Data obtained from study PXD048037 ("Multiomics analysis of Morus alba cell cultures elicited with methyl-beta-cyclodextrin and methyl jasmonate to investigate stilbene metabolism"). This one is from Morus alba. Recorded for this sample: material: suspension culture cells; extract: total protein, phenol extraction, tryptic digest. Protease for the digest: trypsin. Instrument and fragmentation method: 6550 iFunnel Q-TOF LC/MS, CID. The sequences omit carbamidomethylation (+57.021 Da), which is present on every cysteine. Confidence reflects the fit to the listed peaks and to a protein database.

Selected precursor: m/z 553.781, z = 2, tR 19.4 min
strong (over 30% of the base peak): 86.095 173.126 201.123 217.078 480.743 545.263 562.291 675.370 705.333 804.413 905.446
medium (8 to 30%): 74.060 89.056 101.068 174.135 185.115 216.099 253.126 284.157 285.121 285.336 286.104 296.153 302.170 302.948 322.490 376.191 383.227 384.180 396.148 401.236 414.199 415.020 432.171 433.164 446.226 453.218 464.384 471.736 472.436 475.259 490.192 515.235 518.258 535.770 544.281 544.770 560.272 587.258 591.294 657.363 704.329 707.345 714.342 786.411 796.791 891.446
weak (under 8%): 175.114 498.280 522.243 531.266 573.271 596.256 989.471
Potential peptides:
1. AGSSELSVNSR (probable)
Modified residues: none
Molecular formula: C43H75N15O19
Monoisotopic mass: 1105.5364 Da
Explained intensity: 52%
Bond coverage: 7 of 10
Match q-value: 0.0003
Observed mass: 1105.547 Da
Ion assignments: 86.095 (immonium L/I); 173.126 (internal-LS-CO); 201.123 (internal-LS); 216.099 (b3); 217.078 (internal-SE); 285.121 (b4-H2O); 376.191 (y3); 432.171 (b5); 446.226 (y8++); 475.259 (y4); 480.743 (y9-H2O++); 518.258 (y10++); 544.281 (y5-H2O); 544.770 (parent-H2O++); 545.263 (b6); 562.291 (y5); 657.363 (y6-H2O); 675.370 (y6); 786.411 (y7-H2O); 804.413 (y7); 891.446 (y8)